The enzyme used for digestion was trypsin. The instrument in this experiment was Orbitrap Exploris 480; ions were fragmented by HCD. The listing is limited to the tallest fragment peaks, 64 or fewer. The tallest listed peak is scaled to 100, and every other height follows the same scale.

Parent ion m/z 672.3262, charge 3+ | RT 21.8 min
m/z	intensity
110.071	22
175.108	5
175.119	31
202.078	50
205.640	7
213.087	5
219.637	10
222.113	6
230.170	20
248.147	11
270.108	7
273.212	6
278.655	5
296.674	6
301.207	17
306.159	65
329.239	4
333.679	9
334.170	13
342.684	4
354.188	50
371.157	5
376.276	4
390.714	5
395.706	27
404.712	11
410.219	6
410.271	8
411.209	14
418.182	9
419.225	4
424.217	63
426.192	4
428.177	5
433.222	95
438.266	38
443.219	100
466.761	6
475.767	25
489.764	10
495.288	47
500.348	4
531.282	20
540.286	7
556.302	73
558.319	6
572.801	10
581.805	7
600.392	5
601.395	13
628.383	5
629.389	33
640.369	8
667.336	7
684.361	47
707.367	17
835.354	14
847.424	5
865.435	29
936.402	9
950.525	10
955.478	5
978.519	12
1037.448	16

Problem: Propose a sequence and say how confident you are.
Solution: (+229.16)-AHGPDTGITTC(+47.98)QLHMR
Confidence in the match: 90%

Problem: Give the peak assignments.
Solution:
y3	443.219
b7^2+	433.222
y4	556.302
y2	306.159
b7-H2O^2+	424.217
b5^2+	354.188
b3	495.288
y5	684.361
b2	438.266
y1	175.119
b7	865.435
b6-H2O^2+	395.706
immonium H	110.071
b9-H2O^2+	531.282
intact tag	230.170
b1	301.207
b5	707.367
y8	1037.448
y6	835.354
y5-NH3^2+	334.170
b8	978.519
b6^2+	404.712
b3^2+	248.147
b8^2+	489.764
a8	950.525
b2^2+	219.637
y7	936.402
y6^2+	418.182
a2	410.271
b10-H2O^2+	581.805
y5-NH3	667.336
int(GPD)	270.108
b9^2+	540.286
b4^2+	296.674
a1	273.212
y3^2+	222.113
int(PD)	213.087
int(GPDT)	371.157
y4^2+	278.655
b7-H2O	847.424
y5^2+	342.684
y3-NH3	426.192

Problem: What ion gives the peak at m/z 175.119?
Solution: The peak at m/z 175.119 is the ion y1, which here means the last residue (R), charge 1+.

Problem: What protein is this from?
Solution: Succinate dehydrogenase/fumarate reductase iron-sulfur subunit (EG352_12540, A0A2P1DW22, Chryseobacterium indologenes), residues 80 to 95; number of other genes with the same peptide: 4.

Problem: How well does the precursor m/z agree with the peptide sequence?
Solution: A theoretical m/z of 672.3261 puts the error at +0.2 ppm.

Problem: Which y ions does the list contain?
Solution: y1, y2, y3, y4, y5, y6, y7 and y8.